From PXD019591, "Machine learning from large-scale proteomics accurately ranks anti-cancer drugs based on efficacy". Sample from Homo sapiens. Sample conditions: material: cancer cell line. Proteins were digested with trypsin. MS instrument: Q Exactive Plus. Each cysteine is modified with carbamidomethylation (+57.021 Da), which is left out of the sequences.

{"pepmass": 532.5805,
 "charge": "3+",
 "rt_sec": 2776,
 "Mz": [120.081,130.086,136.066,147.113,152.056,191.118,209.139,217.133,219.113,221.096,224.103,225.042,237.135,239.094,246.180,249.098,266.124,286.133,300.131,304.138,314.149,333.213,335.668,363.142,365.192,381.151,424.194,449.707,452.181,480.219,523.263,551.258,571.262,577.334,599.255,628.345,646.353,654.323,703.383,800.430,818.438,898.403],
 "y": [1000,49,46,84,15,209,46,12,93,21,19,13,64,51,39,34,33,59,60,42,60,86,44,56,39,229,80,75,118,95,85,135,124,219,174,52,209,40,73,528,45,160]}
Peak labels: {"y1 +K": 147.113, "y2 +V": 246.180, "y3 +S": 333.213, "y5 +PF": 577.334, "y8 +PGS(ph)": 898.403, "y8²⁺": 449.707, "b2 +FA": 219.113, "b5 +DQH": 599.255, "b5²⁺": 300.131, "y1-NH3": 130.086, "y6-H3PO4": 646.353, "y7-H3PO4": 703.383, "y8-H3PO4": 800.430, "a2": 191.118, "a5": 571.262, "internal HV-CO": 209.139, "internal HV": 237.135, "internal QH": 266.124, "internal QHV": 365.192, "internal DQH": 381.151, "internal DQHV": 480.219, "F immonium": 120.081}
Top candidate: FADQHVPGS(ph)PFSVK
Chance of being right: 0.99
Modified residues: phosphorylation on S9 | Matched intensity: 78% | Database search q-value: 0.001 | From protein: Filamin-A (FLNA, P21333) | Protein positions: 2120-2133 | Taxon: Homo sapiens | Measured neutral mass: 1594.720 Da